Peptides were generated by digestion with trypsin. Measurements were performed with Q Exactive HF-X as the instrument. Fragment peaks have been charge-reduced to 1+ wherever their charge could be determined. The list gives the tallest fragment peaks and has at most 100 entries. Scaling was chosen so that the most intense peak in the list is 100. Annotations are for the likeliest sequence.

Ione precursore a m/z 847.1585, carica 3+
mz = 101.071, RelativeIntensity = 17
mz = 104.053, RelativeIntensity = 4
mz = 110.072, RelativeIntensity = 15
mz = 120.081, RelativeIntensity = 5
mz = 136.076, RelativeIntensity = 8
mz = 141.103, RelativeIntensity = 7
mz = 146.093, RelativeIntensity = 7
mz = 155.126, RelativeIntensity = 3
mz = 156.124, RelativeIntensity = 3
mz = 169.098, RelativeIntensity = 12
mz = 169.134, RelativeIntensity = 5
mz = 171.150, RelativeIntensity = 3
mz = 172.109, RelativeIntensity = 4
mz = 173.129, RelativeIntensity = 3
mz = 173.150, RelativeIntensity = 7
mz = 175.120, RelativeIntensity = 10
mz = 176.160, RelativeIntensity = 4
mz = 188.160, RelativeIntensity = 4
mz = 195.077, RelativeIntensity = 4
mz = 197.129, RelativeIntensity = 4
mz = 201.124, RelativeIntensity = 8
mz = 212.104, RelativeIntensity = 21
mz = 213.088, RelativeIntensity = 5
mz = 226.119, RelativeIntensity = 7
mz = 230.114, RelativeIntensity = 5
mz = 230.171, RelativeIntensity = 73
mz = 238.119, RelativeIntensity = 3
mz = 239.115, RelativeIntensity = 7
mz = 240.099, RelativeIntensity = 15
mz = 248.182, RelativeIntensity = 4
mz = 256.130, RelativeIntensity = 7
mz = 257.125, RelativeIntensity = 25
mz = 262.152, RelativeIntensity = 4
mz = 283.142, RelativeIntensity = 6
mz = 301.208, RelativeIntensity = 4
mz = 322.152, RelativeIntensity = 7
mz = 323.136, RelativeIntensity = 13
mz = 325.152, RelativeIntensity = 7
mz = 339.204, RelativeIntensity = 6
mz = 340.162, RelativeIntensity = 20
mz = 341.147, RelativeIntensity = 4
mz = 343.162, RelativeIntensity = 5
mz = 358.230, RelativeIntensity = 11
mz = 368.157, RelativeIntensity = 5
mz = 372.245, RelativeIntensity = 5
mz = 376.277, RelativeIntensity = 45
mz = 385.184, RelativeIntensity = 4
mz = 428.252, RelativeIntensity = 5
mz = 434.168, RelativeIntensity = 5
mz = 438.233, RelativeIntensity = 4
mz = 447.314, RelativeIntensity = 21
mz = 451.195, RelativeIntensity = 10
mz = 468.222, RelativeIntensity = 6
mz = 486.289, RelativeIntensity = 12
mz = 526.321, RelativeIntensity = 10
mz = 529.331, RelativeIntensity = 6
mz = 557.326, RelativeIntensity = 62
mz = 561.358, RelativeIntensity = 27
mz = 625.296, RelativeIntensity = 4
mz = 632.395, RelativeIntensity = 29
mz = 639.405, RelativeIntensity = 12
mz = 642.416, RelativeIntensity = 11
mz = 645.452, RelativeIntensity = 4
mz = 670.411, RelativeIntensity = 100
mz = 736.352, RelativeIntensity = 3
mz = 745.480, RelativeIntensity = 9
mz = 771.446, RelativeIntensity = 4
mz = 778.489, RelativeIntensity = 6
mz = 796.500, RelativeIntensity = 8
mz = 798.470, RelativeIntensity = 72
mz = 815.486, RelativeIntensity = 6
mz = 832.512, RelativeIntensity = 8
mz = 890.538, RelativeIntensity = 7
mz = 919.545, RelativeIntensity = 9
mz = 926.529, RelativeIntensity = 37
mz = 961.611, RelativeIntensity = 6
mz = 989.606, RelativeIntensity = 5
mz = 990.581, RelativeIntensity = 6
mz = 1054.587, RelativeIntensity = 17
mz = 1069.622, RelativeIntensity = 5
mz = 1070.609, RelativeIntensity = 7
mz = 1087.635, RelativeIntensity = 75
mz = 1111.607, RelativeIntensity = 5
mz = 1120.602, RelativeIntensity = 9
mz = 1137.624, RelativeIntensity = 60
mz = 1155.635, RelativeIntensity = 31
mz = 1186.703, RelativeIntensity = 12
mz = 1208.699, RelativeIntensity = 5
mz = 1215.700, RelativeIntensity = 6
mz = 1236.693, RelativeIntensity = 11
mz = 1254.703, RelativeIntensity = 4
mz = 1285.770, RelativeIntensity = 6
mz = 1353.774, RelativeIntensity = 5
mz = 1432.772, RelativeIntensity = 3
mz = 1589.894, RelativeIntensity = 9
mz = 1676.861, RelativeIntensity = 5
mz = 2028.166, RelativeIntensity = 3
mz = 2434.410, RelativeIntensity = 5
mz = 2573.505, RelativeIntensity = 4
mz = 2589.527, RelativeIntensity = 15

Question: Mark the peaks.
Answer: immonium Q (101.071), internal-PA-CO (141.103), internal-PA (169.098), internal-VP-CO (169.134), internal-TV-CO (173.129), internal-VP (197.129), internal-TV (201.124), internal-QT-H2O (212.104), internal-QT (230.114), cleaved tag (230.171), internal-PAS-H2O (238.119), internal-PAS (256.130), internal-QQ (257.125), b1+ (301.208), internal-PASS (343.162), b2+ (372.245), y1+ (376.277), internal-QQQ (385.184), internal-QTVV (428.252), y2+ (447.314), b3+ (486.289), a4+ (529.331), b4+ (557.326), y3+ (561.358), y4+ (632.395), a5+ (642.416), b5+ (670.411), y5+ (745.480), b6+ (798.470), y6-NH3+ (815.486), y6+ (832.512), y7+ (919.545), b7+ (926.529), y8+ (990.581), b8+ (1054.587), y9-H2O+ (1069.622), y9-NH3+ (1070.609), y9+ (1087.635), b9-H2O+ (1137.624), b9+ (1155.635), y10+ (1186.703), b10-H2O+ (1236.693), b10+ (1254.703), y11+ (1285.770), b11+ (1353.774)

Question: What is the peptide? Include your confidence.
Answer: (+229.16)-AANAIQQQTVVVPASSLANAK(+229.16) (99%)